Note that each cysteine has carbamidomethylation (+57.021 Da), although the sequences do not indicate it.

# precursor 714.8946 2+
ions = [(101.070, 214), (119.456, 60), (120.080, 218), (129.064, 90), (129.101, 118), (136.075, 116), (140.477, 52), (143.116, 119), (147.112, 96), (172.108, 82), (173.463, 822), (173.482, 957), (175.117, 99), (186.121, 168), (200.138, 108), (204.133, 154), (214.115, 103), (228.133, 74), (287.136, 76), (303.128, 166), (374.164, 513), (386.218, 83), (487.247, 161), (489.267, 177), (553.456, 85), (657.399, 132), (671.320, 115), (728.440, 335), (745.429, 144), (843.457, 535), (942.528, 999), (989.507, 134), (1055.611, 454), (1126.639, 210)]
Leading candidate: SSQAIVDAALNALR
Probability correct: 0.99
PTMs: none | Share of listed intensity explained: 50% | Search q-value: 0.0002 | Precursor neutral mass: 1427.775 Da | Order not shown by the fragments: S1-Q3, A9-L13
Peak labels:
| m/z | ion |
|---|---|
| 175.117 | y1 |
| 657.399 | y6 |
| 728.440 | y7 |
| 843.457 | y8 |
| 942.528 | y9 |
| 1055.611 | y10 |
| 1126.639 | y11 |
| 303.128 | b3 |
| 374.164 | b4 |
| 487.247 | b5 |
| 200.138 | int LN-28 |
| 228.133 | int LN |
| 101.070 | Imm-Q |

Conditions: Material from Labeo rohita was analysed. Recorded for this sample: material: intestine tissue; treatment: vehicle (PBS injection); time: 48 hours post infection. The proteins were cleaved with trypsin. Recorded with HCD fragmentation (instrument: Orbitrap Fusion).